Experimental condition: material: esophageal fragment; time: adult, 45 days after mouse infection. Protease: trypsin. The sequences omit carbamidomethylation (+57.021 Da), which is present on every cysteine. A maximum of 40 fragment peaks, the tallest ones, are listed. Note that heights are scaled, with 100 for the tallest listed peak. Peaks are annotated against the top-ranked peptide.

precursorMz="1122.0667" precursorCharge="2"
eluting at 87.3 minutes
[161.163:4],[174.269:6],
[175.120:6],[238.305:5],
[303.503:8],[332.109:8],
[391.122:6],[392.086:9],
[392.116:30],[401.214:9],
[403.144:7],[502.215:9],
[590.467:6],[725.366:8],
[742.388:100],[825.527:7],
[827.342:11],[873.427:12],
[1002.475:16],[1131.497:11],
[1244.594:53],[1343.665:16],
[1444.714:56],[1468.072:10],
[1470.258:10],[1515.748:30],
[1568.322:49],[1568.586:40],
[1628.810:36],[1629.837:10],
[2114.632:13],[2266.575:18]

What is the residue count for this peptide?
Residue count: 20.

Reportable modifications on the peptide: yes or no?
The answer is no.

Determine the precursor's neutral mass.
Neutral mass: 2242.119 Da; formula: (m/z − 1.00728) × 2.

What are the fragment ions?
175.120 is y_1, 401.214 is y_3, 742.388 is y_6, 873.427 is y_7, 1002.475 is y_8, 1244.594 is y_10, 1343.665 is y_11, 1444.714 is y_12, 1515.748 is y_13, 725.366 is y_6-NH3, 332.109 is int(TDD), 403.144 is int(ATDD)

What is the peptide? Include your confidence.
IATDDVLATVLEEMPPFPER
ID confidence: confident
Also possible: none in contention

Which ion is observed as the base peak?
Assignment for m/z 742.388: y_6, i.e. the last 6 residues (PPFPER), charge 1+.

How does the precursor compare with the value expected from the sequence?
The computed m/z is 1122.0668; the error is therefore -0.1 ppm.

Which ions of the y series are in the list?
y1, y3, y6, y7, y8, y10, y11, y12 and y13.